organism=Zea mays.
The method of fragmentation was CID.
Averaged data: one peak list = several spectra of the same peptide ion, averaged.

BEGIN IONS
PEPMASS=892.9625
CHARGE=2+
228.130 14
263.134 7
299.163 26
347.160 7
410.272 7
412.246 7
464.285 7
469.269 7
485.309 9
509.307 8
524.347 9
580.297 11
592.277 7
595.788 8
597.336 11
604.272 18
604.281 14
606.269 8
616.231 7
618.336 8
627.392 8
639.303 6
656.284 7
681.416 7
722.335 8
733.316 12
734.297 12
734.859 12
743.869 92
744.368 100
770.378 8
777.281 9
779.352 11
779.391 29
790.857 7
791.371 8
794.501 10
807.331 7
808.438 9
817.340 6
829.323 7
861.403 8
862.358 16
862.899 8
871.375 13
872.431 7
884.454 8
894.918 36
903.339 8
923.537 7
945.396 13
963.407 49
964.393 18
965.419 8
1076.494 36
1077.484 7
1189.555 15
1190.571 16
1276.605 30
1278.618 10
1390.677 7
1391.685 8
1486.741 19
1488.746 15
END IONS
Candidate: GGLAPISLLTEEEYHR
Match probability: 99%
Modified residues: none | Elemental formula: C79H125N21O26
Matched peaks: y12++ isotope at 744.368 | y12++ at 743.869 | y7+ at 963.407 | y8+ at 1076.494 | y10+ at 1276.605 | y13++ at 779.391 | b4+ at 299.163 | y12+ at 1486.741 | y9+ isotope at 1190.571 | y6+ at 862.358 | y9+ at 1189.555 | b3+ at 228.130 | y4+ at 604.281 | y7-H2O+ at 945.396 | y12-H2O++ at 734.859 | y5+ at 733.316 | b6+ at 509.307 | parent-NH3++ at 884.454 | y13-H2O++ at 770.378 | y8+ isotope at 1077.484 | b10+ at 923.537